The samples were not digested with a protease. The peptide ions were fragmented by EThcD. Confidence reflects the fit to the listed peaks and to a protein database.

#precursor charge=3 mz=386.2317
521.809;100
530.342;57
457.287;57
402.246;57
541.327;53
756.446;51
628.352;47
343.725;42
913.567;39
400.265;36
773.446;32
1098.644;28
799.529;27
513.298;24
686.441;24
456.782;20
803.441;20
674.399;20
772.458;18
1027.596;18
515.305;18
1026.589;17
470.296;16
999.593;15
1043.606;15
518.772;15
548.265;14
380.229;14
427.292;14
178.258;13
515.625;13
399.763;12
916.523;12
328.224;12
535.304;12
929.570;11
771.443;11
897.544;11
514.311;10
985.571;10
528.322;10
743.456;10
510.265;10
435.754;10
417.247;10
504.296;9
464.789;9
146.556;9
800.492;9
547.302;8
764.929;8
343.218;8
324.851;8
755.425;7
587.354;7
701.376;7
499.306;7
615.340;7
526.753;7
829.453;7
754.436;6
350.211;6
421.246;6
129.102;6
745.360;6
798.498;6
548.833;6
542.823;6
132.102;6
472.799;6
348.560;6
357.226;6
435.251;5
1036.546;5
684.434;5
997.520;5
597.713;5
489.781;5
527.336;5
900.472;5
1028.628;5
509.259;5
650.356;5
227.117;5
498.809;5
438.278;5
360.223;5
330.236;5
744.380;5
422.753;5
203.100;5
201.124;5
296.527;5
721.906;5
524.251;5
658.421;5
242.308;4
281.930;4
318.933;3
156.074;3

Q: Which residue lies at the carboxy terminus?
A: Residue: leucine or isoleucine (L/I).

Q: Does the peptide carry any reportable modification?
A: Modifications to report: none.

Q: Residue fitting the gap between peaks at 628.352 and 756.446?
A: Between the peaks lies a gap of 128.094, matching lysine (K), for which the residue mass is 128.095.

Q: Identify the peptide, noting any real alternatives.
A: EVRKRLNEL (prob. 99%)

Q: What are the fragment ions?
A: 132.102 [y1], 201.124 [a2], 343.218 [y8+++], 343.725 [c5++], 357.226 [a3], 380.229 [precursor-H2O+++], 400.265 [c6++], 402.246 [c3], 456.782 [z7++], 457.287 [c7++], 464.789 [y7++], 504.296 [b8-H2O++], 513.298 [b8++], 521.809 [c8++], 530.342 [c4], 628.352 [z5], 686.441 [c5], 756.446 [z6], 772.458 [y6], 799.529 [c6], 913.567 [c7]